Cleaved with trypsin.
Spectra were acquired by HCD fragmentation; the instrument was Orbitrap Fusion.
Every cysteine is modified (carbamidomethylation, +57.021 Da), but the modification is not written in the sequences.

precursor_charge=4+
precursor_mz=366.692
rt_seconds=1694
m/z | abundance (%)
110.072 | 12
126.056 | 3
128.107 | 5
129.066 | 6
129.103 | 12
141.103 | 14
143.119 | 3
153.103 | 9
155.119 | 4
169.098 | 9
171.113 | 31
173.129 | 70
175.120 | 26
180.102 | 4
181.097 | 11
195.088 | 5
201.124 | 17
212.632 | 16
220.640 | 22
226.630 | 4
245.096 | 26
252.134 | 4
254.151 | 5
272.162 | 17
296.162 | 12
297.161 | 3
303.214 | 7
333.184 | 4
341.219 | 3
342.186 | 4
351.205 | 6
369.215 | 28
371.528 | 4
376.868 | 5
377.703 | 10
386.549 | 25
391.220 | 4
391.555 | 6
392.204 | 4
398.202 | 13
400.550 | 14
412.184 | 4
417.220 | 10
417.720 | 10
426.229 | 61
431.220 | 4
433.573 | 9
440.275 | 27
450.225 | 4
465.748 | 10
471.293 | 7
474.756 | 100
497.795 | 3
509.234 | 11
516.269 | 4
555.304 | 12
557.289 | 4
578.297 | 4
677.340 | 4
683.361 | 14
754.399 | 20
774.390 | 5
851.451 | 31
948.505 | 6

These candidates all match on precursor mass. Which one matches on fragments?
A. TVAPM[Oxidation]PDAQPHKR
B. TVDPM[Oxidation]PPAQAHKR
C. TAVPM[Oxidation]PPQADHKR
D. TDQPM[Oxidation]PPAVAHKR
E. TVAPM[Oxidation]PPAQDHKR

Candidate E. Per candidate, the matched b and y ions number 12 for A, 5 for B, 16 for C, 4 for D and 18 for E.

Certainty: confident
Explained peaks: {"474.756": "y8^2", "173.129": "a2", "426.229": "y7^2", "851.451": "y7", "171.113": "internal VA", "369.215": "b4", "440.275": "y3", "175.120": "y1", "245.096": "internal PM[Oxidation]", "220.640": "y3^2", "754.399": "y6", "272.162": "b3", "201.124": "b2", "141.103": "internal AP-28", "683.361": "y5", "398.202": "y10^3", "110.072": "imm(H)", "555.304": "y4", "509.234": "internal PPAQD", "417.720": "y7-17^2", "417.220": "y7-18^2", "465.748": "y8-18^2", "377.703": "y6^2", "169.098": "internal AP", "303.214": "y2", "351.205": "b4-18", "948.505": "y8", "254.151": "b3-18", "252.134": "y6^3", "412.184": "internal PAQD", "342.186": "y5^2", "677.340": "internal PAQDHK", "143.119": "internal VA-28", "341.219": "a4"}